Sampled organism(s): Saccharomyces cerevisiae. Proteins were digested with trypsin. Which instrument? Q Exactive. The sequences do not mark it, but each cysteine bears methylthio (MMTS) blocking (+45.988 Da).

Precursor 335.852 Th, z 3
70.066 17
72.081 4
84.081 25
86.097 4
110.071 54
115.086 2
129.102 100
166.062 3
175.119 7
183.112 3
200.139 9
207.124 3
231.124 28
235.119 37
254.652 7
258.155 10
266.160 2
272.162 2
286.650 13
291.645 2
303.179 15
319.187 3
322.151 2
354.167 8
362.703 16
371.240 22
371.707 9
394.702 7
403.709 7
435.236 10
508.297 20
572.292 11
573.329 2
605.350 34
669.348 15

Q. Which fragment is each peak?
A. 175.119 y1, 322.151 y2, 435.236 y3, 572.292 y4, 286.650 y4²⁺, 669.348 y5, 403.709 y6²⁺, 200.139 b2, 258.155 y2-CH4SO, 371.240 y3-CH4SO, 508.297 y4-CH4SO, 254.652 y4-CH4SO²⁺, 605.350 y5-CH4SO, 371.707 y6-CH4SO²⁺, 183.112 b2-NH3, 319.187 b3-H2O, 70.066 P immonium, 84.081 K-NH3 immonium, 86.097 L/I immonium, 110.071 H immonium

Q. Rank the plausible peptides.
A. AKHPHLM[Oxidation]R, 0.99